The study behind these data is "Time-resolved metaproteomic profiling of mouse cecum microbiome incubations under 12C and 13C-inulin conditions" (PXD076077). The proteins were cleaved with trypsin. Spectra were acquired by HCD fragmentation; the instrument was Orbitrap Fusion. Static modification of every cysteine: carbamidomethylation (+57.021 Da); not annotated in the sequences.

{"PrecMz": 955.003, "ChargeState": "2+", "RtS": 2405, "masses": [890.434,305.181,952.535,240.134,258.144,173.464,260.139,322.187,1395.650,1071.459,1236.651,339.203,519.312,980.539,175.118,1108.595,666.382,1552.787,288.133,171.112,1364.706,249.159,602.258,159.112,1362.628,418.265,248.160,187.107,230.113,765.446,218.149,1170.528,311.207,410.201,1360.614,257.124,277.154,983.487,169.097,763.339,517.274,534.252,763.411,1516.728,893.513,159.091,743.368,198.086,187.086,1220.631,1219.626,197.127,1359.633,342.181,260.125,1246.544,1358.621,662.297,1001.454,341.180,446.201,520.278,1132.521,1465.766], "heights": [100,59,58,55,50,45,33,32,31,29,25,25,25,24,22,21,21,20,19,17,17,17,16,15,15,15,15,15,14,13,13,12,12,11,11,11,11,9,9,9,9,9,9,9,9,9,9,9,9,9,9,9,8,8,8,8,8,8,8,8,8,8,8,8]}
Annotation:
| m/z | ion |
|---|---|
| 218.149 | y2 |
| 305.181 | y3 |
| 418.265 | y4 |
| 519.312 | y5 |
| 666.382 | y6 |
| 765.446 | y7 |
| 893.513 | y8 |
| 980.539 | y9 |
| 1108.595 | y10 |
| 1236.651 | y11 |
| 1364.706 | y12 |
| 1465.766 | y13 |
| 1552.787 | y14 |
| 171.112 | b2 |
| 258.144 | b3 |
| 1219.626 | y11-NH3 |
| 240.134 | b3-H2O |
| 339.203 | b4-H2O |
| 1220.631 | y11-NH3 isotope |
Candidate: AVSVSTQQQSQVFTISAK
Conf.: high
Alternatives: n/a
Mods: none | Chemical formula: C82H137N23O29 | Matched intensity: 37% | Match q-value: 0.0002 | Order not shown by the fragments: A1-V2, A17-K18